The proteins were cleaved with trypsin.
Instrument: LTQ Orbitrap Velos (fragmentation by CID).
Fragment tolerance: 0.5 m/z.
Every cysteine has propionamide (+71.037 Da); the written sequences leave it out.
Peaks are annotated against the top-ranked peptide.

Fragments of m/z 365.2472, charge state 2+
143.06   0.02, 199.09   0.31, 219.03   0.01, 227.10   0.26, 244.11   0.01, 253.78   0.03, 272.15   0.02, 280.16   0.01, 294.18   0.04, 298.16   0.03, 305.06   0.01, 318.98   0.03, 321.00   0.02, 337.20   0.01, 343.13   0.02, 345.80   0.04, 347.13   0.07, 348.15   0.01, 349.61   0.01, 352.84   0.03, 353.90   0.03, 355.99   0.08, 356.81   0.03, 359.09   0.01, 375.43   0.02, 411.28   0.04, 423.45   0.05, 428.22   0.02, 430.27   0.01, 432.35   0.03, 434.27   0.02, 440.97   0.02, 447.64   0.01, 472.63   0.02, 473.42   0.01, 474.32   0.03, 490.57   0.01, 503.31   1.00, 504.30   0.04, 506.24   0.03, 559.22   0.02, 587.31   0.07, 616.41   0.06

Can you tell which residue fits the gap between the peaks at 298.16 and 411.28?
Observed difference: 113.12. Matching residue: leucine or isoleucine (L/I). Residue mass: 113.08.

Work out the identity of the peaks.
503.31 [y_5]; 199.09 [a_2]; 227.10 [b_2]; 355.99 [prec-H2O^2+]; 616.41 [y_6]; 411.28 [b_4]; 504.30 [y_5 isotope]; 432.35 [y_4]; 298.16 [b_3]

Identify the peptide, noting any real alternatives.
IIAIATK (0.90)

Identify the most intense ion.
The peak at m/z 503.31 is y_5: the last 5 residues (AIATK), charge 1+.

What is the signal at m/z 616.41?
Identity of m/z 616.41: y_6 - the last 6 residues (IAIATK), charge 1+.

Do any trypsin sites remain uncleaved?
No.